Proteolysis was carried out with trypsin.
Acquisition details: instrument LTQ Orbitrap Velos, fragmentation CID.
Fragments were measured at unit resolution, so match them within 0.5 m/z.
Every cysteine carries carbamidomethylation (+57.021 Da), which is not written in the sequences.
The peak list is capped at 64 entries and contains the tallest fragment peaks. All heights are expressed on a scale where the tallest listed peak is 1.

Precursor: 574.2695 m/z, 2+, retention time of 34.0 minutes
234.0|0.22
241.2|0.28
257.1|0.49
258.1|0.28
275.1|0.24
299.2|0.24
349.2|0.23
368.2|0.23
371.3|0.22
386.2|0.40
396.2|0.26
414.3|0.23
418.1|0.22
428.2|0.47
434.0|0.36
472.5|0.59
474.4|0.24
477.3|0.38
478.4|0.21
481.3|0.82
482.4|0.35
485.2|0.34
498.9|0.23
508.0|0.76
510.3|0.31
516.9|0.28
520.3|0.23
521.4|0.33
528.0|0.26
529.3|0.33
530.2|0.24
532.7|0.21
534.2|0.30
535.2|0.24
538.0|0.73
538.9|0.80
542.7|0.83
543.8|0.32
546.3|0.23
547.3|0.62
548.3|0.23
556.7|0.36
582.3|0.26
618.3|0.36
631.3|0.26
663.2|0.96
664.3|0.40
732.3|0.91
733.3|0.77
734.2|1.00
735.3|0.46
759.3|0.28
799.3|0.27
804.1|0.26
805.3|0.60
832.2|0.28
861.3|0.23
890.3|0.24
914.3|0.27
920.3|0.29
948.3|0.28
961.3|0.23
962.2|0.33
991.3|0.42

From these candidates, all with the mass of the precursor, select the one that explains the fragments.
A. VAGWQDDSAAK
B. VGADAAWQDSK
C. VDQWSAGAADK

Result: B, VGADAAWQDSK.

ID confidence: almost certain, 99%
Identified fragments: y2 = 234.0, y3 = 349.2, y4 = 477.3, y5 = 663.2, y6 = 734.2, y7 = 805.3, y8 = 920.3, y9 = 991.3, b5 = 414.3, b6 = 485.2, b8 = 799.3, b9 = 914.3, b5-H2O = 396.2, y5 isotope = 664.3, y6 isotope = 735.3